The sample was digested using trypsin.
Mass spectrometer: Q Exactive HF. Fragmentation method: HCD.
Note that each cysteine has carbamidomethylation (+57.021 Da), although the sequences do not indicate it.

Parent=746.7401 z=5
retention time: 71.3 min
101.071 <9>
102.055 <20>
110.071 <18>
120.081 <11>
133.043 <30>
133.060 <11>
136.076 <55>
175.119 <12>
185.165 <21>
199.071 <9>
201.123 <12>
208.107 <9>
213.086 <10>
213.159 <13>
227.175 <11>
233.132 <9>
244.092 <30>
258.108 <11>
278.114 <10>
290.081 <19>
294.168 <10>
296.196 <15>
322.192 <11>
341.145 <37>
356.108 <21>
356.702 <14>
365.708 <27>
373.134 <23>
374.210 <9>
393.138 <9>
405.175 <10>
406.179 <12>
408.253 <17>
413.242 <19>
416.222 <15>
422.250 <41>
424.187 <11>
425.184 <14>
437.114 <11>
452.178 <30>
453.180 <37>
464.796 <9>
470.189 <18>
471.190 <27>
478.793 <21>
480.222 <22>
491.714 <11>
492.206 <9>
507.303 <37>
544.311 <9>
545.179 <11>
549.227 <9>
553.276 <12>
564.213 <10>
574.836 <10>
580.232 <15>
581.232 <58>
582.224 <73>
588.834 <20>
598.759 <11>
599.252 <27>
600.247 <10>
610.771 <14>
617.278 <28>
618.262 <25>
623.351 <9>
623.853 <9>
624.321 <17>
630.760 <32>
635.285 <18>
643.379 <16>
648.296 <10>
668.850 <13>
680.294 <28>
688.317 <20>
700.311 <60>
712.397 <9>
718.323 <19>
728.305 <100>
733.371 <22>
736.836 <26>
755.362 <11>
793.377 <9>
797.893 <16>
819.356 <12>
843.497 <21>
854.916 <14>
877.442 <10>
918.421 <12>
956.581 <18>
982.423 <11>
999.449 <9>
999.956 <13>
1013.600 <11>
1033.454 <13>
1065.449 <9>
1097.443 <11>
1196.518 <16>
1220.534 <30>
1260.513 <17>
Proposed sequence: HRHLVSLIGYCEENCEM(ox)ILVYDYMAHGTM(ox)R (very strong)
Modifications: oxidation on M17 and oxidation on M29
Matched intensity: 48%
Backbone bonds with an ion: 24 of 29
Neutral mass: 3728.664 Da
Residues whose order the peaks leave open: H1-R2, H3-L4, C15-E16, G27-M29
Assigned peaks:
m/z 102.06: imm E
m/z 110.07: imm H
m/z 133.04: imm C(cam)
m/z 136.08: imm Y
m/z 175.12: y(1)
m/z 294.17: b(2)
m/z 322.19: b(5)²⁺
m/z 356.70: b(6)-H2O²⁺
m/z 365.71: b(6)²⁺
m/z 373.13: EEN internal
m/z 374.21: M(ox)IL internal
m/z 406.18: y(3)-NH3
m/z 413.24: b(7)-H2O²⁺
m/z 416.22: y(4)-CH4SO
m/z 422.25: b(7)²⁺
m/z 437.11: CEM(ox) internal
m/z 478.79: b(8)²⁺
m/z 480.22: y(4)
m/z 491.71: y(8)²⁺
m/z 507.30: b(9)²⁺
m/z 544.31: b(4)
m/z 549.23: y(9)²⁺
m/z 588.83: b(10)²⁺
m/z 598.76: y(10)-CH4SO²⁺
m/z 617.28: y(5)
m/z 624.32: y(6)-CH4SO
m/z 630.76: y(10)²⁺
m/z 643.38: b(5)
m/z 648.30: y(11)-CH4SO²⁺
m/z 668.85: b(11)²⁺
m/z 680.29: y(11)²⁺
m/z 688.32: y(6)
m/z 712.40: b(6)-H2O
m/z 733.37: b(12)²⁺
m/z 736.84: y(12)²⁺
m/z 755.36: y(7)-CH4SO
m/z 793.38: y(13)²⁺
m/z 797.89: b(13)²⁺
m/z 819.36: y(7)
m/z 843.50: b(7)
m/z 854.92: b(14)²⁺
m/z 918.42: y(8)-CH4SO
m/z 956.58: b(8)
m/z 982.42: y(8)
m/z 999.45: b(16)²⁺
m/z 999.96: b(16)²⁺ iso1
m/z 1013.60: b(9)
m/z 1033.45: y(9)-CH4SO
m/z 1097.44: y(9)
m/z 1196.52: y(10)-CH4SO
m/z 1260.51: y(10)